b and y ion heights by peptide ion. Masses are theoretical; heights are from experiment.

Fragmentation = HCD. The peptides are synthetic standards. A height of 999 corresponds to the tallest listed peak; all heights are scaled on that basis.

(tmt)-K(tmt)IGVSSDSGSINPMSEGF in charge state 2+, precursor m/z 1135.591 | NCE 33
166.09	50	y1
223.11	50	y2
439.18	40	y4
570.22	20	y5
587.43	180	b1
645.38	80	b9^2+
667.28	320	y6
688.89	330	b10^2+
700.51	70	b2
745.43	180	b11^2+
757.53	40	b3
781.32	50	y7
802.46	999	b12^2+
850.98	110	b13^2+
856.60	70	b4
916.50	90	b14^2+
943.63	30	b5
960.02	50	b15^2+
1024.54	40	b16^2+
1030.67	20	b6
1053.05	40	b17^2+
1145.69	150	b7
1232.73	30	b8
1289.75	30	b9
1376.78	120	b10
1489.86	70	b11
1603.91	150	b12

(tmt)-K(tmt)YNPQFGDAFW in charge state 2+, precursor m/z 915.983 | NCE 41
205.10	307	y1
352.17	114	y2
545.33	897	b5^2+
587.43	602	b1
618.86	159	b6^2+
647.37	136	b7^2+
704.88	999	b8^2+
740.40	57	b9^2+
750.49	216	b2
864.53	885	b3
961.59	57	b4
1089.65	125	b5
1408.76	91	b8

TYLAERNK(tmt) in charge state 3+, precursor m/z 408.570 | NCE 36
265.12	70	b2
323.71	110	y3^2+
376.28	140	y1
388.23	50	y4^2+
423.75	380	y5^2+
480.30	999	y6^2+
490.32	140	y2
561.83	180	y7^2+

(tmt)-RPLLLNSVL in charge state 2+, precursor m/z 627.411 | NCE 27
132.10	20	y1
231.17	50	y2
318.20	10	y3
386.27	50	b1
411.79	30	b5^2+
468.81	80	b6^2+
512.33	430	b7^2+
561.86	999	b8^2+
596.41	20	b3
709.49	20	b4
822.58	40	b5
868.55	10	y8
936.62	30	b6
1023.65	40	b7
1122.72	10	b8